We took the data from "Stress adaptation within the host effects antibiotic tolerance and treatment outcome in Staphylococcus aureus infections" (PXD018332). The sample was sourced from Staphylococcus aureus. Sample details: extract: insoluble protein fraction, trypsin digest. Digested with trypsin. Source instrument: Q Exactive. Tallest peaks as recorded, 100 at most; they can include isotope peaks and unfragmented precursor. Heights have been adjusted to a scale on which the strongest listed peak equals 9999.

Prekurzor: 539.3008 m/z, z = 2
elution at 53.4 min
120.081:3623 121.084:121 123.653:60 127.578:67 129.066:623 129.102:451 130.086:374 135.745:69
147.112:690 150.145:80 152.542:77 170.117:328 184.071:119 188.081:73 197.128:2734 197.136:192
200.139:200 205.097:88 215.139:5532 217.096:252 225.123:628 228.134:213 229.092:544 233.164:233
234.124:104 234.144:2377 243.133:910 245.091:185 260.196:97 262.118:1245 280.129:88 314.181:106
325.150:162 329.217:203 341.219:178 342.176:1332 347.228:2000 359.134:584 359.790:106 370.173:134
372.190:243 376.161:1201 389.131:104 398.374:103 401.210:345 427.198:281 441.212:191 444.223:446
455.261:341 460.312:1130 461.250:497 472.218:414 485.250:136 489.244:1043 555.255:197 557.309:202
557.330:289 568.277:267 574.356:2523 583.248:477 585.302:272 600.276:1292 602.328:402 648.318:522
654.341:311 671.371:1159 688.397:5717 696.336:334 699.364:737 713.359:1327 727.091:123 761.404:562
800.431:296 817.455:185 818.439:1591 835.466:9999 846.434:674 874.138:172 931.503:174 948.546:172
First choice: EIFNNLLSK (high)
Modifications: none
Elemental formula: C49H80N12O15
Precursor error: +0.4 ppm
Explained intensity: 77%
Cleavages seen: 8 of 8
Source protein: Catabolite control protein A (ccpA, P67655)
Species: Staphylococcus aureus
Neutral mass: 1076.587 Da
Order not shown by the fragments: none
Ions assigned:
| m/z | ion |
|---|---|
| 120.081 | immonium F |
| 121.084 | immonium F isotope |
| 129.102 | y1-18 |
| 130.086 | y1-17 |
| 147.112 | y1 |
| 200.139 | internal-NL-28 |
| 215.139 | a2 |
| 225.123 | b2-18 |
| 228.134 | internal-NL |
| 229.092 | internal-NN |
| 234.124 | internal-FN-28 |
| 234.144 | y2 |
| 243.133 | b2 |
| 262.118 | internal-FN |
| 329.217 | y3-18 |
| 341.219 | internal-NLL |
| 342.176 | internal-NNL |
| 347.228 | y3 |
| 372.190 | b3-18 |
| 376.161 | internal-FNN |
| 455.261 | internal-NNLL |
| 460.312 | y4 |
| 489.244 | internal-IFNN |
| 557.330 | y5-17 |
| 574.356 | y5 |
| 600.276 | b5-18 |
| 671.371 | y6-17 |
| 688.397 | y6 |
| 713.359 | b6-18 |
| 817.455 | y7-18 |
| 818.439 | y7-17 |
| 835.466 | y7 |
| 948.546 | y8 |